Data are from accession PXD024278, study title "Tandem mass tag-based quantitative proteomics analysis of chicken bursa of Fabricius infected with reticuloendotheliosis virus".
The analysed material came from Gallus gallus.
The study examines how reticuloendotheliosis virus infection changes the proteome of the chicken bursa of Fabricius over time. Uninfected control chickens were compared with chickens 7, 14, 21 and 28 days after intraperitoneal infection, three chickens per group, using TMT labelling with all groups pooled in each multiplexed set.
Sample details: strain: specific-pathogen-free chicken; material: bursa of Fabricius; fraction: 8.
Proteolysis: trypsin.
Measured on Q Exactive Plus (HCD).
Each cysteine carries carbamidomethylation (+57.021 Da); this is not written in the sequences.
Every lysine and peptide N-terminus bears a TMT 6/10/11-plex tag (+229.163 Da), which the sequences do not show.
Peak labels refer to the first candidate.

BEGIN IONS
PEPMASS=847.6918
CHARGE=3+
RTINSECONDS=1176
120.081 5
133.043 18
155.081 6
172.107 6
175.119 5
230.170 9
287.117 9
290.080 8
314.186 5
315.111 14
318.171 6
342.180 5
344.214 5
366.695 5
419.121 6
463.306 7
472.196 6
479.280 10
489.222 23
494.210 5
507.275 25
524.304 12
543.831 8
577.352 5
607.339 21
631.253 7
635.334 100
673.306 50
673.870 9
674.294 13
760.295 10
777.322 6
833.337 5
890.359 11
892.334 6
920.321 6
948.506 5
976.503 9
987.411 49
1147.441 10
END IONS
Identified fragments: imm(F) 120.081 | imm(C(cam)) 133.043 | int. PG 155.081 | y(1)+ 175.119 | cleaved tag 230.170 | int. CE 290.080 | int. CPG 315.111 | int. PPF 342.180 | b(2)+ 344.214 | int. CEE 419.121 | y(4)-NH3+ 472.196 | a(3)+ 479.280 | y(4)+ 489.222 | y(9)++ 494.210 | b(3)+ 507.275 | a(4)+ 607.339 | int. PPFCE 631.253 | b(4)+ 635.334 | y(6)+ 673.306 | int. PPFCEE 760.295 | y(7)+ 833.337 | y(8)+ 890.359 | a(7)+ 948.506 | b(7)+ 976.503 | y(9)+ 987.411 | y(10)+ 1147.441
Call: GGYQPPFCEECPGCPSPCGR
Conf.: 99%
Modifications: only the fixed ones | Formula: C103[13C]4H158N29[15N]O34S4 | Monoisotopic mass: 2540.0544 Da | Intensity explained: 81% | Bond coverage: 11 of 19 | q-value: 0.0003 | Order not shown by the fragments: G1-G2, P5-F7, C8-E10, P15-S16, P17-G19